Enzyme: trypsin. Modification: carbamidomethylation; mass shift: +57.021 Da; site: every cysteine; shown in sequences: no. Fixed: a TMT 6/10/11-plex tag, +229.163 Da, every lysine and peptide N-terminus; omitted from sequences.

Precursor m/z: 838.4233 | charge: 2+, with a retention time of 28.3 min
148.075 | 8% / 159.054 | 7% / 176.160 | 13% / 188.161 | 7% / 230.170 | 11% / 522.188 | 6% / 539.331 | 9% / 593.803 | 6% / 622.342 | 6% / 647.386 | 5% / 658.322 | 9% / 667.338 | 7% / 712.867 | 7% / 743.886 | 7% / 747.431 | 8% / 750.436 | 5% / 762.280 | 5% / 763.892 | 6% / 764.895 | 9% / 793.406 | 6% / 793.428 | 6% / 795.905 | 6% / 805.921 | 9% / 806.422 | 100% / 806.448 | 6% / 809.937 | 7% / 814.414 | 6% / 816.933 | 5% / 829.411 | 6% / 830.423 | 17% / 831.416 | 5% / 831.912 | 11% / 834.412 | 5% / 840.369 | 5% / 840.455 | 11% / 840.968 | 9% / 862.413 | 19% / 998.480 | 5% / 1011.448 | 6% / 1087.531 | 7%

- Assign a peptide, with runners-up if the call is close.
  MEVASDM(ox)QYK
ID confidence: confident, 99%

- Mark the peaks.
  230.17 = whole tag | 539.33 = y2 | 593.80 = y8 2+ | 658.32 = y9 2+ | 750.44 = y4-CH4SO | 806.42 = p-CH4SO 2+ | 829.41 = p-H2O 2+ | 862.41 = b6 | 998.48 = y6-H2O | 1087.53 = y7

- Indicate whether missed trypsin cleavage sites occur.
  There are none.

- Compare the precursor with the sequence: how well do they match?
  The expected m/z is 838.4254, making the error -2.5 ppm.